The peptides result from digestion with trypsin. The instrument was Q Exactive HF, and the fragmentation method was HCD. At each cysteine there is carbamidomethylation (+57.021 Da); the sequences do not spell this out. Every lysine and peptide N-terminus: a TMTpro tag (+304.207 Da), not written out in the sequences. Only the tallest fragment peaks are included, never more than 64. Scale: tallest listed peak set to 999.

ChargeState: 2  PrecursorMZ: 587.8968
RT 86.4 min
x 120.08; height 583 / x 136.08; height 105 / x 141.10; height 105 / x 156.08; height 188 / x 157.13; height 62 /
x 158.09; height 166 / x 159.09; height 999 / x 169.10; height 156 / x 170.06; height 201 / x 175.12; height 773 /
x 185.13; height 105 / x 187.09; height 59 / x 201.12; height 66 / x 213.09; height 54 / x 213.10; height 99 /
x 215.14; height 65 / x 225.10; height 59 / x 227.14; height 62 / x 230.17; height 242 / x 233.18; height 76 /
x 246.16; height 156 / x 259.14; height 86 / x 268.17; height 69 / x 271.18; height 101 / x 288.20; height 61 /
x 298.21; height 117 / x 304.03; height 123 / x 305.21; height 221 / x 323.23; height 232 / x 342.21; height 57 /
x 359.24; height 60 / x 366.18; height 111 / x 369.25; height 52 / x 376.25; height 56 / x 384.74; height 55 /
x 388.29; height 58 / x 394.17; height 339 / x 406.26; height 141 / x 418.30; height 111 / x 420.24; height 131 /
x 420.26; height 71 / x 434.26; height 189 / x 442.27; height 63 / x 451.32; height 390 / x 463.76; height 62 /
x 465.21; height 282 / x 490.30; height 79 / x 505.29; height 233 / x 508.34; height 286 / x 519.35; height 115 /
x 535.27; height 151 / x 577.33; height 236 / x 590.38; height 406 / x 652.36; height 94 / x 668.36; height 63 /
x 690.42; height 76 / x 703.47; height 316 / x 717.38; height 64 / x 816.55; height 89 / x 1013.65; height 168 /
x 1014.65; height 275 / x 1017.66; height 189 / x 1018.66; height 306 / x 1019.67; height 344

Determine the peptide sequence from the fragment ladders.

The 2+ precursor at m/z 587.8968 corresponds to a neutral mass of 1173.779 Da.

y ions in order from the C-terminus, measured from water plus a proton (19.018):
y1 175.12: +156.10 = R
y2 288.20: +113.08 = L/I
y3 359.24: +71.04 = A
What remains between the final y ion and the whole peptide (MH+)? 815.55 = an unassigned stretch

The b series is read from the N-terminus and starts from a proton (1.007):
b1 406.26: +405.25 = T with the terminal +304.21
b2 519.35: +113.09 = L/I
b3 590.38: +71.03 = A
b4 703.47: +113.09 = L/I
b5 816.55: +113.08 = L/I
Step from the final b ion to the whole peptide (MH+ - H2O): 340.23 = an unassigned stretch

TLAILALR is the matched peptide, and its calculated mass is 1173.777 Da. These steps cannot tell L from I.

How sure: almost certain, 99%
What each peak is: 158.09 y1-17, 175.12 y1, 271.18 y2-17, 288.20 y2, 298.21 int(LAI), 305.21 whole tag, 342.21 y3-17, 359.24 y3, 369.25 int(AILA), 406.26 b1, 519.35 b2, 590.38 b3, 703.47 b4, 816.55 b5